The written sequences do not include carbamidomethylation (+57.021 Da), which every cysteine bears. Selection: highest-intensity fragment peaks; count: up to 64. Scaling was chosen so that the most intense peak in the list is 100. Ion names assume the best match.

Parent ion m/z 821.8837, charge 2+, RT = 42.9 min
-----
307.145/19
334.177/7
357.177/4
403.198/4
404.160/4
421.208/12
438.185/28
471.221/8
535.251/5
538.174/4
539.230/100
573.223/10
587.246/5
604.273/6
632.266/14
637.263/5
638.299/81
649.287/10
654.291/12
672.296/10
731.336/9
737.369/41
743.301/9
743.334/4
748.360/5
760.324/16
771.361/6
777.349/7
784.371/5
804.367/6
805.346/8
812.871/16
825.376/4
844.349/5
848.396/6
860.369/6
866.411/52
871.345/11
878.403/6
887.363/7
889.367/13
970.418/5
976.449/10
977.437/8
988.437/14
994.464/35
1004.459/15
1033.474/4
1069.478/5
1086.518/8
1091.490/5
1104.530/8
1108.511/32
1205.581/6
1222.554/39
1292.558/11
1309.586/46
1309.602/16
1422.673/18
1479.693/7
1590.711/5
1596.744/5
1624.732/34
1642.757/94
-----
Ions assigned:
y2 +CK 307.145
y3 +M 438.185
y4 +T 539.230
y5 +V 638.299
y6 +V 737.369
y7 +E 866.411
y8 +Q 994.464
y9 +N 1108.511
y10 +N 1222.554
y11 +S 1309.586
y12 +I 1422.673
y13 +G 1479.693
b3 +YGI 334.177
b4 +S 421.208
b5 +N 535.251
b6 +N 649.287
b7 +Q 777.349
b10 +EVV 1104.530
b11 +T 1205.581
y7-H2O 848.396
y8-H2O 976.449
y8-NH3 977.437
y9-NH3 1091.490
y11-NH3 1292.558
b4-H2O 403.198
b6-NH3 632.266
b7-NH3 760.324
b8-NH3 889.367
b9-NH3 988.437
b10-H2O 1086.518
prec-H2O(2+) 812.871
prec 1642.757
internal QEV 357.177
internal NQEV 471.221
Sequence: YGISNNQEVVTMCK (confidence 0.99)
Share of listed intensity explained: 77%
Backbone bonds with an ion: 12 of 13
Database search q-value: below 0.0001
Neutral mass: 1641.753 Da

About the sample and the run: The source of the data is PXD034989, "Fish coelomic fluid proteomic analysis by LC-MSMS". Enzyme: trypsin. Tandem mass spectra were obtained on timsTOF Pro.